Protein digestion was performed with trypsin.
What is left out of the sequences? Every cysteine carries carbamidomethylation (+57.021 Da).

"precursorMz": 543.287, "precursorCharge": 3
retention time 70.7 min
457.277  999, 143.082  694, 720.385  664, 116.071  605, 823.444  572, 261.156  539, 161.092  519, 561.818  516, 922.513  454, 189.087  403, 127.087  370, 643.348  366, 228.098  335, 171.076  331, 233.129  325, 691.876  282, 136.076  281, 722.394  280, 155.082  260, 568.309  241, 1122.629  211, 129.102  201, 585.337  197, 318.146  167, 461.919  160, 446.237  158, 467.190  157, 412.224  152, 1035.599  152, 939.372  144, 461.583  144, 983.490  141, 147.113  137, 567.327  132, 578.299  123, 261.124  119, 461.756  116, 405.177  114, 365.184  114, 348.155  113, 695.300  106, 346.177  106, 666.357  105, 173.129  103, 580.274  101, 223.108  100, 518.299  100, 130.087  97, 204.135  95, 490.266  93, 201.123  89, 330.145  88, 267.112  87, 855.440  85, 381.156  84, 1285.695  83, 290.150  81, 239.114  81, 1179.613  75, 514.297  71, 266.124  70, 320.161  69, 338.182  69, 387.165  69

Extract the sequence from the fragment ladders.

The precursor ion at m/z 543.287 carries charge 3+, so its neutral mass is 1626.839 Da.

y series, read from the C-terminus, starting from water plus a proton (19.018):
y1 147.113: +128.095 = K
y2 204.135: +57.022 = G
y3 261.156: +57.021 = G
y5 457.277: +196.121 = maybe P + V; order not shown
y6 585.337: +128.060 = Q
y7 722.394: +137.057 = H
y8 823.444: +101.050 = T
y9 922.513: +99.069 = V
y10 1035.599: +113.086 = L/I
y11 1122.629: +87.030 = S
y12 1285.695: +163.066 = Y
The gap from the last y ion to the whole peptide (MH+) is 342.15, which corresponds to a gap that this step does not resolve

Sequence with mass gaps: [342.15]YSLVTHQ[196.121]GGK. L is written for L/I.

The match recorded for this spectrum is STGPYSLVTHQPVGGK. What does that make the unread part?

Gap 342.15 -> STGP (342.154)
Gap 196.121 -> PV (196.121)
Whole peptide: calculated 1626.837 Da, measured 1626.839.

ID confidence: firm, 99%
Ions assigned: 457.28 is y5 | 720.39 is y14²⁺ | 823.44 is y8 | 261.16 is y3 | 161.09 is a2 | 561.82 is y11²⁺ | 922.51 is y9 | 189.09 is b2 | 127.09 is internal-GP-CO | 643.35 is y12²⁺ | 228.10 is b3-H2O | 171.08 is b2-H2O | 233.13 is internal-PY-CO | 691.88 is y13²⁺ | 136.08 is immonium Y | 722.39 is y7 | 155.08 is internal-GP | 568.31 is y6-NH3 | 1122.63 is y11 | 129.10 is y1-H2O | 585.34 is y6 | 318.15 is internal-GPY | 461.92 is y13³⁺+i | 412.22 is y8²⁺ | 1035.60 is y10 | 461.58 is y13³⁺ | 147.11 is y1 | 261.12 is internal-PY | 461.76 is y9²⁺ | 405.18 is internal-GPYS | 348.16 is internal-PYS | 173.13 is internal-SL-CO | 518.30 is y10²⁺ | 130.09 is y1-NH3 | 204.14 is y2 | 201.12 is internal-SL | 330.15 is internal-PYS-H2O | 1285.70 is y12 | 239.11 is internal-TH | 266.12 is internal-HQ | 338.18 is internal-VTH
Probably mixed in: HEEALDEDLNVAM[+15.9949]K/3 at m/z 543.92, with 267.11 is b2 | 365.18 is y3 | 467.19 is b4 | 578.30 is y5 | 580.27 is b5 | 695.30 is b6 | 939.37 is b8